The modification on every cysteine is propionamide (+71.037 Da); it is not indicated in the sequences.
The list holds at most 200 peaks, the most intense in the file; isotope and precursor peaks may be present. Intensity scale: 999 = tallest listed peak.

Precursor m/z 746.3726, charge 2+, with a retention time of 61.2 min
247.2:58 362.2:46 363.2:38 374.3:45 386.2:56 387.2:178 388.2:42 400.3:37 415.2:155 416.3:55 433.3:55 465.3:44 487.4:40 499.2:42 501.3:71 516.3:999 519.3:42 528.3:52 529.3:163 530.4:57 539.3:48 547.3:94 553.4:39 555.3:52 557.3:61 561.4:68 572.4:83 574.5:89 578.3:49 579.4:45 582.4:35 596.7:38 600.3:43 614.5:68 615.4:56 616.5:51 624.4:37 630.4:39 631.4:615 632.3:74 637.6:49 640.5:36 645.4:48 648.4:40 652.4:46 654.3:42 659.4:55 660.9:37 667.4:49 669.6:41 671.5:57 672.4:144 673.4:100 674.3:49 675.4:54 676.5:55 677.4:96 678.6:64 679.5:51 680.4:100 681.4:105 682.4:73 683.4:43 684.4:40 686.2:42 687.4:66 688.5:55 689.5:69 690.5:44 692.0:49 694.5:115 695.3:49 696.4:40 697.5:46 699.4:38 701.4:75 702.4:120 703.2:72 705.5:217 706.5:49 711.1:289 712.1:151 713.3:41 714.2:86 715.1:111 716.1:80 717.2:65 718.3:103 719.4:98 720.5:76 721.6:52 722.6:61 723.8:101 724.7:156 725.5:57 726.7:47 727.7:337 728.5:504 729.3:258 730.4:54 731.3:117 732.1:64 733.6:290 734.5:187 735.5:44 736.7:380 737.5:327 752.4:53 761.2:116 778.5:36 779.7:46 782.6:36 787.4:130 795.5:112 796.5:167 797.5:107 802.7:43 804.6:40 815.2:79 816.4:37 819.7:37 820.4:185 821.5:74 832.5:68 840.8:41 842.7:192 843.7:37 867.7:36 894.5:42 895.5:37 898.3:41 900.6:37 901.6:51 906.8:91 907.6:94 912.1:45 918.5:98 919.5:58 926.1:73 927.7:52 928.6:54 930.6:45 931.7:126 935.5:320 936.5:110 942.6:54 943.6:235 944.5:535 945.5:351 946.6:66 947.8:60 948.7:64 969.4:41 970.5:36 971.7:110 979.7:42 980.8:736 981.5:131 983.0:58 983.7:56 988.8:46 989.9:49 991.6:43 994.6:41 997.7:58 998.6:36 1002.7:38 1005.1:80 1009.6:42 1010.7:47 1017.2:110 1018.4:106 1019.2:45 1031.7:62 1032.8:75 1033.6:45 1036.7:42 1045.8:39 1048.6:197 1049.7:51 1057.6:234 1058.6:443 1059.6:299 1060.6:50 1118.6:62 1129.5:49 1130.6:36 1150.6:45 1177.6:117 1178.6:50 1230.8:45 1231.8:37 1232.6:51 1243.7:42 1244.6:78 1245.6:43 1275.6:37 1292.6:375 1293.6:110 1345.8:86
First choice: AKDEIDDMSINLK
Reliability: secure, 99%
Monoisotopic mass: 1490.7287 Da
Mass error: +1.3 ppm
Intensity explained: 16%
Backbone bonds with an ion: 12 of 12
Taxon: Clostridioides difficile
Neutral mass: 1490.731 Da
Peak annotations:
| m/z | ion |
|---|---|
| 1292.6 | y11 |
| 935.5 | y8 |
| 711.1 | y12^2 |
| 705.5 | y6 |
| 1048.6 | y9 |
| 820.4 | y7 |
| 529.3 | a5 |
| 672.4 | b6 |
| 787.4 | b7 |
| 1177.6 | y10 |
| 936.5 | y8 iso1 |
| 1293.6 | y11 iso1 |
| 918.5 | b8 or y8-NH3 |
| 574.5 | y5 |
| 1345.8 | b12 |
| 821.5 | y7 iso1 |
| 1118.6 | b10 |
| 1232.6 | b11 |
| 1049.7 | y9 iso1 |
| 1178.6 | y10 iso1 |
| 706.5 | y6 iso1 |
| 539.3 | b5-H2O |
| 374.3 | y3 |
| 487.4 | y4 |
| 1275.6 | y11-NH3 |

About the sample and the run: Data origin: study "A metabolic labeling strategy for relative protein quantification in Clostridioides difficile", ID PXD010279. The analysed material came from Clostridioides difficile 630. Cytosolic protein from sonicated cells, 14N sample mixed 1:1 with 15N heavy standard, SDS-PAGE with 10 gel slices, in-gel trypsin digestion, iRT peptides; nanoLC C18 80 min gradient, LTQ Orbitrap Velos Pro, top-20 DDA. Experimental condition: strain: 630Δerm; material: cells; extract: cytosolic protein fraction; medium: brain heart infusion (BHI) complex medium; time: late exponential phase; internal standard: 15N-labelled cells grown on 15N-CDCM. Proteolysis: trypsin. Acquisition: CID on LTQ Orbitrap Velos. Expect fragment mass errors of up to 0.5 m/z.